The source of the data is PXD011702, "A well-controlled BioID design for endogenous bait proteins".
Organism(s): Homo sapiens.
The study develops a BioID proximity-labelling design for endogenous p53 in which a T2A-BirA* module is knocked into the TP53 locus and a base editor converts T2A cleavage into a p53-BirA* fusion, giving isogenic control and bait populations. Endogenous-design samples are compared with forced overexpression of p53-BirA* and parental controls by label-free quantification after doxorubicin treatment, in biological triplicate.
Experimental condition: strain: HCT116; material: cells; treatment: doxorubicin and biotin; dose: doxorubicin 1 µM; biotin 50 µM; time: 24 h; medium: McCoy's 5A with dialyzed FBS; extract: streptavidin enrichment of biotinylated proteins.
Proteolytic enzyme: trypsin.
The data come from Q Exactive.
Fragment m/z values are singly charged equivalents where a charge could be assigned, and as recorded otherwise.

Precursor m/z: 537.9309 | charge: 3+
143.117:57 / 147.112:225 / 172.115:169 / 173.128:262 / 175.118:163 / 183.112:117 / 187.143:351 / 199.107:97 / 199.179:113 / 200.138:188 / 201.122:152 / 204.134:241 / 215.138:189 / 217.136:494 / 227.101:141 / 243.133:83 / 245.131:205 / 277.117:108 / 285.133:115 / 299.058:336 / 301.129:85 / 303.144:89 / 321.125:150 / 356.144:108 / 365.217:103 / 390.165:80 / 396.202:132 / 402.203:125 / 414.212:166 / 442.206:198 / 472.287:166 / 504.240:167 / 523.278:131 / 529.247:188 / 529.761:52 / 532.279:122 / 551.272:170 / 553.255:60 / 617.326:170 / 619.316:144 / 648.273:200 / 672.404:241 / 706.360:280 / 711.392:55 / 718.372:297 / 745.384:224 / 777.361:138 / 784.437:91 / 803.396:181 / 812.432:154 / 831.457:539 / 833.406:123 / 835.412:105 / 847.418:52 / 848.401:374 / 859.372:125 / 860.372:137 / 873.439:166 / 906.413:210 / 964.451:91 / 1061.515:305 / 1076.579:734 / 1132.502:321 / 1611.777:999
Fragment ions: y1 +K 147.112; y2 +G 204.134; y7 835.412; y8 +E 964.451; y9 +P 1061.515; b2 +HY 301.129; b3 +L 414.212; b4 +H 551.272; b6 +PE 777.361; b7 +E 906.413; b9 +PE 1132.502; b3-H2O 396.202; a4 523.278; parent 1611.777
Sequence: HYLHPEEPEYLGK (99%)
Modifications: none
Theoretical neutral mass: 1610.7729 Da
Precursor mass error: -1.3 ppm
Explained intensity: 26%
Bond coverage: 9 of 12
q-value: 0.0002
Protein match: Calmodulin-regulated spectrin-associated protein 1 (CAMSAP1, Q5T5Y3)
Position in protein: 398-410
Protein's organism: Homo sapiens
Neutral mass: 1610.771 Da
Stretches of unproven order: H1-Y2, P8-E9, Y10-L11